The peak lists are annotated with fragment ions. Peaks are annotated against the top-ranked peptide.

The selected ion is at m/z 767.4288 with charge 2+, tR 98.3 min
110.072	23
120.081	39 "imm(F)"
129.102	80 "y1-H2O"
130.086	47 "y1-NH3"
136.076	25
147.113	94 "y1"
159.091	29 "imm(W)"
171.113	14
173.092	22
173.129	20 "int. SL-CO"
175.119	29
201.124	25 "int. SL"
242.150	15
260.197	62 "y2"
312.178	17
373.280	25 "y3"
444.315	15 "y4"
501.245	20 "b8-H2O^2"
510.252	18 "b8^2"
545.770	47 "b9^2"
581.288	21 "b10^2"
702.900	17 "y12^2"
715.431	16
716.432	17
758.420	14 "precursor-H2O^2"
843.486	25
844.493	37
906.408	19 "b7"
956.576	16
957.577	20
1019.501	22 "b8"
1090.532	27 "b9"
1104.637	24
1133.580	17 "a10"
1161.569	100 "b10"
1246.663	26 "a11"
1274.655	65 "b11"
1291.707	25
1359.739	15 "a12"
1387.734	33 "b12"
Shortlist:
- ERWFAESLAALLK | 0.98
Modified residues: none; Elemental formula: C72H112N18O19; Calculated monoisotopic mass: 1532.8351 Da; Matched intensity: 74%; Backbone bonds with an ion: 7 of 12; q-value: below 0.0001; Observed mass: 1532.843 Da; Residues the ladder does not order: R2-S7

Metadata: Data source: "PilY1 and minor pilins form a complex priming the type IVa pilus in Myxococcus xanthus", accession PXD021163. Species sampled: Myxococcus xanthus DK 1622. Sample details: strain: DK1622 derivative. Peptides were generated by digestion with trypsin. Acquired on Q Exactive.